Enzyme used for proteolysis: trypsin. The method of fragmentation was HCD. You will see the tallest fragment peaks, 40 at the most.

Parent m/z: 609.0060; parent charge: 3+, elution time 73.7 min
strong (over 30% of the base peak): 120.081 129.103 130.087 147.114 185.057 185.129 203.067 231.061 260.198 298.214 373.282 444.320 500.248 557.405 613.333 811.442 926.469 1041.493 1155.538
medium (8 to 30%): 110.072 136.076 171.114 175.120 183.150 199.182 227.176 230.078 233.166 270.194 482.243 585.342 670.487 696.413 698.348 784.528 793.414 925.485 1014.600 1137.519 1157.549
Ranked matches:
#1 DDLRLPTDDNLLALIK (0.99)
Modified residues: none; Elemental formula: C80H137N21O27; Calculated mass: 1823.9993 Da; Error: -1.7 ppm; Backbone bonds with an ion: 12 of 15; Neutral mass: 1823.996 Da; Residues whose order the peaks leave open: L3-R4, P6-T7
Peak assignments: y1 at 147.11; y5 at 557.41; b5 at 613.33; b4 at 500.25; y4 at 444.32; y2 at 260.20; int LLA at 298.21; b10 at 1155.54; b9 at 1041.49; y1-H2O at 129.10; y1-NH3 at 130.09; b7 at 811.44; a2 at 203.07; int LA at 185.13; y3 at 373.28; b2 at 231.06; b8 at 926.47; a5 at 585.34; y6 at 670.49; y9 at 1014.60; int LL-CO at 199.18; int DN at 230.08; b10-H2O at 1137.52; int LL at 227.18; int LR at 270.19; b7-H2O at 793.41; y7 at 784.53; b4-H2O at 482.24